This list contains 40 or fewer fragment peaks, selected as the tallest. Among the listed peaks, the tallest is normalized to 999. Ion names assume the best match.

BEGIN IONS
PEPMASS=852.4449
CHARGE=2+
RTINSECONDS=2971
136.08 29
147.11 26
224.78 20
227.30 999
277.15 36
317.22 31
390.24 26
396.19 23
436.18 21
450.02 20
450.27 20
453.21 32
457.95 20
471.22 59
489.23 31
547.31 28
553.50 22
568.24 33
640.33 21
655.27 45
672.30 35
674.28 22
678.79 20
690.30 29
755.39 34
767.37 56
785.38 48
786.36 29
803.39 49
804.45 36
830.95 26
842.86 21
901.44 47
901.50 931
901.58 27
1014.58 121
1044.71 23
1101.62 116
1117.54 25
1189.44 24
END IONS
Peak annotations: 147.11 [y1], 317.22 [y3], 547.31 [y5], 804.45 [y8], 901.50 [y9], 1014.58 [y10], 1101.62 [y11], 489.23 [b6], 690.30 [b8], 803.39 [b9], 471.22 [b6-H2O], 672.30 [b8-H2O], 785.38 [b9-H2O], 786.36 [b9-NH3]
Peptide matches:
1. GSSGSLNSIPSGLTEAVK - 90%
Mods: none
Explained intensity: 48%
Bond coverage: 8 of 17
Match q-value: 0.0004
From protein: Toll-like receptor 2 (TLR2, O60603)
Position in protein: 38-55
Neutral mass: 1702.875 Da

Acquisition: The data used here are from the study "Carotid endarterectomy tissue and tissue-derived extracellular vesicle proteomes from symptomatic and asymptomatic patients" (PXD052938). The biological source of the sample is Homo sapiens. Proteins were proteolysed with trypsin. Fragmentation: HCD; instrument: Orbitrap Exploris 480.